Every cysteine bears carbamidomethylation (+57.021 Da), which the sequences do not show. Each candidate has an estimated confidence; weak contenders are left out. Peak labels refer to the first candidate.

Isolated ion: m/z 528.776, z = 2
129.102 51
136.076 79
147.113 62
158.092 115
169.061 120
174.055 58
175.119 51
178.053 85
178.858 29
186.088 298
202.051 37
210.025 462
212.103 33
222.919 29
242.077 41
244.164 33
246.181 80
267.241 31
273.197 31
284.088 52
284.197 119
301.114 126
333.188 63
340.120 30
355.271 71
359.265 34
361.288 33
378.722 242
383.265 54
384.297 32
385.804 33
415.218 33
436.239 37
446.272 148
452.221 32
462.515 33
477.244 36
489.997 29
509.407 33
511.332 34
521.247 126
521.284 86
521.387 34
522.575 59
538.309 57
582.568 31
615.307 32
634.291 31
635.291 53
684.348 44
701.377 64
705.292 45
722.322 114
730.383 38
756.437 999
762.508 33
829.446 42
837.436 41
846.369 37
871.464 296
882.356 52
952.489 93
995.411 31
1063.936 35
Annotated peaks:
a2	158.092
b2-NH3	169.061
y1	175.119
b2	186.088
internal-PN	212.103
b3-NH3	284.088
b3	301.114
y3	333.188
y7++	378.722
y8++	436.239
y4	446.272
y7	756.437
y8	871.464
Peptide call: NADPNVLSAR
Assignment confidence: 0.99
Explained intensity: 47%
Backbone bonds with an ion: 5 of 9
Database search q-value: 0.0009
Protein's organism: Dehalococcoides mccartyi

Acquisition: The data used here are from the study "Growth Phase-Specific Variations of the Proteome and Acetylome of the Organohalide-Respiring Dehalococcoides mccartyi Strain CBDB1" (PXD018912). The sample originates from Dehalococcoides mccartyi CBDB1. Urea lysis with freeze/thaw and sonication, DTT/IAA, trypsin digestion, C18 desalting; acetyl-lysine peptides enriched with PTMScan antibody beads; nanoLC C18 100 min gradient, Orbitrap Fusion or Q Exactive HF, HCD data-dependent acquisition. The protease used was trypsin.